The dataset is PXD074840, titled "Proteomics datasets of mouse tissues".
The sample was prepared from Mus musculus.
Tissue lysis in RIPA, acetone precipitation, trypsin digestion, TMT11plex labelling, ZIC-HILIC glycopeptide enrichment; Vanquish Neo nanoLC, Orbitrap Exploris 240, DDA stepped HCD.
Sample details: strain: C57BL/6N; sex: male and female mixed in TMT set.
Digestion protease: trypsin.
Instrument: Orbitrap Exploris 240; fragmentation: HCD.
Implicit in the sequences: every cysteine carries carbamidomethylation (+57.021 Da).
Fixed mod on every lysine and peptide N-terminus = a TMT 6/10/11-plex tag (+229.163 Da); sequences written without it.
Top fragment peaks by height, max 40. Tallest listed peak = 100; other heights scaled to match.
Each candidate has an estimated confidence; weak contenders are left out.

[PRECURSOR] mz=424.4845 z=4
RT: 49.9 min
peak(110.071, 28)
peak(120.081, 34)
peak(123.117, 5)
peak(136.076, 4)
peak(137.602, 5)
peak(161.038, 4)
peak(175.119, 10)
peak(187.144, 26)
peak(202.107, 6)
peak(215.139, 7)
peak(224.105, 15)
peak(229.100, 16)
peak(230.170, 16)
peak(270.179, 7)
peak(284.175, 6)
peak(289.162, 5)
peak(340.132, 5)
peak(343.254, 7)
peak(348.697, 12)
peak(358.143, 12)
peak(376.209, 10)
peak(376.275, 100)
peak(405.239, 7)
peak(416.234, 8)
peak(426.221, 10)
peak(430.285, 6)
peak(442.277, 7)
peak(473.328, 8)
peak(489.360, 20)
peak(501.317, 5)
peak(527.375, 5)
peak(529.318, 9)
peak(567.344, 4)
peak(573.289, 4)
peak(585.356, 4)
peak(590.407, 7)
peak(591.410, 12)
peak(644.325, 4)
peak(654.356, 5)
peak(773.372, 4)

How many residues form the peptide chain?
12 residues.

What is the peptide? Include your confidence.
LSHELLEAFHNR
Confidence: 99%
Other contenders: none

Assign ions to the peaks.
imm F at 120.081 | imm H at 110.071 | intact tag at 230.170 | b4^2 at 348.697 | y1 at 175.119 | y3 at 426.221 | b5^2 at 405.239 | b1 at 343.254 | b2 at 430.285 | b3^2 at 284.175 | y2 at 289.162 | y5 at 644.325 | y4 at 573.289 | b3 at 567.344 | y6 at 773.372

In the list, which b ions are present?
b1, b2, b3, b4 and b5.

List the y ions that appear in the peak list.
y1, y2, y3, y4, y5 and y6.